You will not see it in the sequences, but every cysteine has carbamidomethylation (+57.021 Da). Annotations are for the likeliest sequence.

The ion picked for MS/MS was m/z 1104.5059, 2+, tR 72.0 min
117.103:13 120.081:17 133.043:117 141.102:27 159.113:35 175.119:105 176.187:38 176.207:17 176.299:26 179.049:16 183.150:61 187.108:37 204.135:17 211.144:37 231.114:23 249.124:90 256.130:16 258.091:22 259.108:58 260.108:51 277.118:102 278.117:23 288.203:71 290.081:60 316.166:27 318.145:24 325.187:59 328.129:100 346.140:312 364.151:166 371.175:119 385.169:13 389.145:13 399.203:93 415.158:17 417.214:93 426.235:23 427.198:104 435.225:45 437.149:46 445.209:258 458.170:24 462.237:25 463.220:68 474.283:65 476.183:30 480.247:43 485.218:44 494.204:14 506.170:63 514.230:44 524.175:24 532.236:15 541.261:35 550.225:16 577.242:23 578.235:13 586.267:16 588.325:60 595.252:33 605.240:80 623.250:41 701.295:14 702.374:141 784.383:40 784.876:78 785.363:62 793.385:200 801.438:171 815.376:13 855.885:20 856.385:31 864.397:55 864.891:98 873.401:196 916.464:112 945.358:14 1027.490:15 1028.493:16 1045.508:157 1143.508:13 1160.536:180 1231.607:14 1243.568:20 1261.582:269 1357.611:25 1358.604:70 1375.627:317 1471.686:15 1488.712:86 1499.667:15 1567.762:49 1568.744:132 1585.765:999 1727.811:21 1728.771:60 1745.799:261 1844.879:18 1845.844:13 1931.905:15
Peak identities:
m/z 120.08: imm F
m/z 133.04: imm C(cam)
m/z 159.11: internal SV-CO
m/z 175.12: y1
m/z 183.15: internal PL-CO
m/z 187.11: internal SV
m/z 211.14: internal PL
m/z 249.12: a2
m/z 258.09: internal CP
m/z 259.11: b2-H2O
m/z 260.11: internal VC
m/z 277.12: b2
m/z 288.20: y2
m/z 325.19: internal PLN
m/z 346.14: b3-H2O
m/z 364.15: b3
m/z 371.18: internal CPL
m/z 426.24: internal PLNT
m/z 435.23: a4
m/z 445.21: b4-H2O
m/z 463.22: b4
m/z 474.28: y3
m/z 485.22: internal CPLN
m/z 494.20: internal FSVC
m/z 541.26: internal PLNTD
m/z 588.33: y4
m/z 595.25: a5
m/z 605.24: b5-H2O
m/z 623.25: b5
m/z 702.37: y5
m/z 784.38: y13-H2O^2
m/z 784.88: y13-NH3^2
m/z 793.39: y13^2
m/z 801.44: y6
m/z 815.38: b7-H2O
m/z 864.40: y14-H2O^2
m/z 864.89: y14-NH3^2
m/z 873.40: y14^2
m/z 916.46: y7
m/z 1027.49: y8-H2O
m/z 1028.49: y8-H2O+i
m/z 1045.51: y8
m/z 1143.51: y9-NH3
m/z 1160.54: y9
m/z 1243.57: y10-H2O
m/z 1261.58: y10
m/z 1357.61: y11-H2O
m/z 1358.60: y11-NH3
m/z 1375.63: y11
m/z 1471.69: y12-NH3
m/z 1488.71: y12
m/z 1567.76: y13-H2O
m/z 1568.74: y13-NH3
m/z 1585.77: y13
m/z 1728.77: y14-NH3
m/z 1745.80: y14
m/z 1931.91: y16
Proposed sequence: EFSVCPLNTDEDVNNWLR
Chance of being right: 99%
Lower-ranked matches: n/a
Elemental formula: C95H142N26O33S; Bond coverage: 16 of 17; Source protein: Ester hydrolase C11orf54 homolog (zgc:85789, Q6NWE0); Precursor neutral mass: 2206.997 Da

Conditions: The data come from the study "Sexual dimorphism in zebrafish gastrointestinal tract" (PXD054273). The sample originates from Danio rerio. Recorded for this sample: material: gastrointestinal tract. Proteins were digested with trypsin. Acquisition: HCD on Q Exactive HF.